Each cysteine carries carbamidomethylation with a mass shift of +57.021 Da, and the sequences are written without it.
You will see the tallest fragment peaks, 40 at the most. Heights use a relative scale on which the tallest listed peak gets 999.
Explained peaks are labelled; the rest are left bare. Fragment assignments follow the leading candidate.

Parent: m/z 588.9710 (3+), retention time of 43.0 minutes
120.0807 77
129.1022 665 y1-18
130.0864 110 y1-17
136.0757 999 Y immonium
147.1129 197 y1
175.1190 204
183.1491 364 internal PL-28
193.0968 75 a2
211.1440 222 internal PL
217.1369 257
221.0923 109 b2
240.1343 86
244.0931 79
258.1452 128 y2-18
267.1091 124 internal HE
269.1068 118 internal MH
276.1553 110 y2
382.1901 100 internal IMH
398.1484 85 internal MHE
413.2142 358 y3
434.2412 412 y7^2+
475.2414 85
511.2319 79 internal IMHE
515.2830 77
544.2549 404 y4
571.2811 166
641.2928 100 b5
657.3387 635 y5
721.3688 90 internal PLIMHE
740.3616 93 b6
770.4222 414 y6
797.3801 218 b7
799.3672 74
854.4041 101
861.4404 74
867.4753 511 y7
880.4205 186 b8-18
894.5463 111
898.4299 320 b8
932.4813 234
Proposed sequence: YGYKEVGTPLIMHEK (0.99)
Mods: none; Formula: C81H125N19O23S; Monoisotopic mass: 1763.8916 Da; Error: -0.3 ppm; Source protein: Threonine--tRNA ligase (thrS, H9UC13); Residues: 291-305; Species: Fervidobacterium pennivorans; Neutral mass: 1763.891 Da

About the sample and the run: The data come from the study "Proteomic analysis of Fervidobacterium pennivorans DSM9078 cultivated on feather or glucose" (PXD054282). The material is from Fervidobacterium pennivorans DSM 9078. The sample: strain: DSM 9078; genome: CP003260. Proteins were proteolysed with trypsin. MS used: Orbitrap Exploris 480.